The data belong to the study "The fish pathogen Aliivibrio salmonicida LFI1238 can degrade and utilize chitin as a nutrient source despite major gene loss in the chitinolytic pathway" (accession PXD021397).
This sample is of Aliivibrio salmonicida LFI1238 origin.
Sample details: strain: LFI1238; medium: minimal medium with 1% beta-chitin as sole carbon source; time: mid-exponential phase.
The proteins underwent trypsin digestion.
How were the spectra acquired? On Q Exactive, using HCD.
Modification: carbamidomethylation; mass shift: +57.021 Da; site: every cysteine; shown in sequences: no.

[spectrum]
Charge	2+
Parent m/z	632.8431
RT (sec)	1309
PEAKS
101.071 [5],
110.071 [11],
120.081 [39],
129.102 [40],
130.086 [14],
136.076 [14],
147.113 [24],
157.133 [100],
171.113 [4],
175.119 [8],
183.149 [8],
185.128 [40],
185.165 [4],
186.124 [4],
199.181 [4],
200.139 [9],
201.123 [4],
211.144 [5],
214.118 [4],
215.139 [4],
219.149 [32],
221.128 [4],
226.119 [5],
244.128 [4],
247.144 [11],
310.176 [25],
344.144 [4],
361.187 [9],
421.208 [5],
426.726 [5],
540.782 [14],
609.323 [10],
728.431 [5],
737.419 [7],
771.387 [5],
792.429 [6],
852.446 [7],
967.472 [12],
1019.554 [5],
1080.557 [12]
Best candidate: AILDDKGIEYK (99%)
Calculated mass: 1263.6711 Da
Explained intensity: 65%
Backbone bonds with an ion: 7 of 10
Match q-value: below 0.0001
Source protein: Glutaredoxin-3 (Grx3) (VSAL_I1696, B6EMJ5)
Protein's organism: Aliivibrio salmonicida
Precursor neutral mass: 1263.672 Da
Labelled peaks: [(129.10, "y1-H2O"), (130.09, "y1-NH3"), (136.08, "imm. Y"), (147.11, "y1"), (157.13, "a2"), (171.11, "internal GI"), (185.13, "b2"), (186.12, "internal KG"), (244.13, "internal DK"), (310.18, "y2"), (344.14, "internal LDD"), (421.21, "y3-H2O"), (426.73, "y7++"), (540.78, "y9++"), (609.32, "y5"), (737.42, "y6"), (852.45, "y7"), (967.47, "y8"), (1080.56, "y9")]